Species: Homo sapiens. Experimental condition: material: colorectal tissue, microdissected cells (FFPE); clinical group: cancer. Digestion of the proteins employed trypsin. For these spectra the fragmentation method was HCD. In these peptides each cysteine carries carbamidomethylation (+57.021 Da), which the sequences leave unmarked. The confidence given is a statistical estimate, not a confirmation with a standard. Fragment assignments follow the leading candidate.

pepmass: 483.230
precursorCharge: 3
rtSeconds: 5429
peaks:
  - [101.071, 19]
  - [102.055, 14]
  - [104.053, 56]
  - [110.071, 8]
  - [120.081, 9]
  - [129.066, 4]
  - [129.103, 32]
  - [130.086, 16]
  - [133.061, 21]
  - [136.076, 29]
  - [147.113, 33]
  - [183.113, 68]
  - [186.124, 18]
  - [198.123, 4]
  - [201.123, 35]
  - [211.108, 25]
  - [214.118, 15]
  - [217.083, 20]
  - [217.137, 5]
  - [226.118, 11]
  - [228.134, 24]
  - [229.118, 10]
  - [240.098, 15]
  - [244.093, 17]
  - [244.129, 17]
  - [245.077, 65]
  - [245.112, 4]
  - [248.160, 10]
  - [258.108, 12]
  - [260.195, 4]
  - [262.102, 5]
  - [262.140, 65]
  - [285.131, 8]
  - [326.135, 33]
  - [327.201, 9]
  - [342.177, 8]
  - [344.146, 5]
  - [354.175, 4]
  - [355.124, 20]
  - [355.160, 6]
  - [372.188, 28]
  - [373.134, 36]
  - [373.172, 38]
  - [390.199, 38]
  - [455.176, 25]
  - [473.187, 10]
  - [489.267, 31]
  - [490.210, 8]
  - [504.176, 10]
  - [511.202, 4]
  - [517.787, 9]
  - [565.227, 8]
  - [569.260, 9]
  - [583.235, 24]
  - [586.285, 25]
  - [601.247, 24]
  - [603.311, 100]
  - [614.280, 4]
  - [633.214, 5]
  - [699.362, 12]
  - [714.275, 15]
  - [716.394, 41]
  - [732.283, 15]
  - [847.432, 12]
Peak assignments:
147.113: y1
262.140: y2
390.199: y3
489.267: y4
603.311: y5
716.394: y6
847.432: y7
229.118: b2
344.146: b3
473.187: b4
601.247: b5
732.283: b6
129.103: y1-H2O
130.086: y1-NH3
244.129: y2-H2O
245.112: y2-NH3
372.188: y3-H2O
373.172: y3-NH3
586.285: y5-NH3
699.362: y6-NH3
211.108: b2-H2O
326.135: b3-H2O
455.176: b4-H2O
583.235: b5-H2O
714.275: b6-H2O
102.055: a1
201.123: a2
186.124: NV-CO internal
214.118: NV internal
217.083: DE-CO internal
228.134: LN internal
240.098: EQ-H2O internal
244.093: QN(deam) internal
245.077: DE internal
258.108: EQ internal
327.201: LNV internal
342.177: NVQ internal
355.124: DEQ-H2O internal
373.134: DEQ internal
504.176: DEQM internal
101.071: imm(Q)
104.053: imm(M)
Ranking:
* EVDEQMLNVQN(deam)K (99%)
Elemental formula: C59H98N16O24S
Calculated monoisotopic mass: 1446.6661 Da
Bond coverage: 10 of 11